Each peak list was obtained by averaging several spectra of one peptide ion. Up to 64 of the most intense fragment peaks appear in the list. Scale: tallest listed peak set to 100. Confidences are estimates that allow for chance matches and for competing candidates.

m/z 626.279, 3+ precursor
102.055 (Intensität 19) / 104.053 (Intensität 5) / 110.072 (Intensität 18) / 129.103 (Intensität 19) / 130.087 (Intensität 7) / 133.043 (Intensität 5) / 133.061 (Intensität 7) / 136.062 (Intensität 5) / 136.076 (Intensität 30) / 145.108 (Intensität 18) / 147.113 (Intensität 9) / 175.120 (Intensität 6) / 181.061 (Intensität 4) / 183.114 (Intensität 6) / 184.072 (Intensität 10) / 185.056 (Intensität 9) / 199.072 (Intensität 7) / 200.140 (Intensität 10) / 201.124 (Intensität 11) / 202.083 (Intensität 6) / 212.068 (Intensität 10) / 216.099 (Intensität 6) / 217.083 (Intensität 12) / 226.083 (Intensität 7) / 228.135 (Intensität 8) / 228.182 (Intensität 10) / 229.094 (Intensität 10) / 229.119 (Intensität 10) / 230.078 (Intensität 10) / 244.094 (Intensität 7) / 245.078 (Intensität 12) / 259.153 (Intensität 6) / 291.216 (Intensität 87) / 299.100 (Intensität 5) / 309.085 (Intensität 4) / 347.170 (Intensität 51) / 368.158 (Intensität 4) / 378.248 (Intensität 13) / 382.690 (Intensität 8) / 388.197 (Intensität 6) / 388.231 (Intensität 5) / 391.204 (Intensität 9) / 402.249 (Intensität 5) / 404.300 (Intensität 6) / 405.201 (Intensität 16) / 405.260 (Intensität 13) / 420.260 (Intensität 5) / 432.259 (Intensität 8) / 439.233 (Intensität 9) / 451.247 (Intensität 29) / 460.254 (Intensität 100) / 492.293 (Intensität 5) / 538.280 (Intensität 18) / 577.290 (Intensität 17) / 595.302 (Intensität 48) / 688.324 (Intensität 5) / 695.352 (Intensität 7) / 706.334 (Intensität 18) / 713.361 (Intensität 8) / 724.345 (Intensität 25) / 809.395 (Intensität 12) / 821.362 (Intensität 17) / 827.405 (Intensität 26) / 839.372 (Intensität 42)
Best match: [+144.1021]-SDLPSS[+79.9663]NIDEGSC[+57.0215]K[+144.1021]
Estimated confidence: 75%
Also possible: [+144.1021]-SDLPS[+79.9663]SNIDEGSC[+57.0215]K[+144.1021] (25%)
Explained peaks, taking the likeliest candidate:
- 102.055: imm(E)
- 133.043: imm(C(cam))
- 145.108: cleaved tag
- 200.140: int. NI-CO
- 201.124: int. DL-CO
- 217.083: int. DE-CO
- 228.135: int. NI
- 229.119: int. DL
- 245.078: int. DE
- 291.216: y1+
- 347.170: b2+
- 432.259: a3+
- 451.247: y2+
- 460.254: b3+
- 538.280: y3+
- 577.290: y4-H2O+
- 595.302: y4+
- 706.334: y5-H2O+
- 713.361: b6-H3PO4+
- 724.345: y5+
- 821.362: y6-H2O+
- 827.405: b7-H3PO4+
- 839.372: y6+

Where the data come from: This sample is of Plasmodium falciparum origin. Dissociation method: HCD.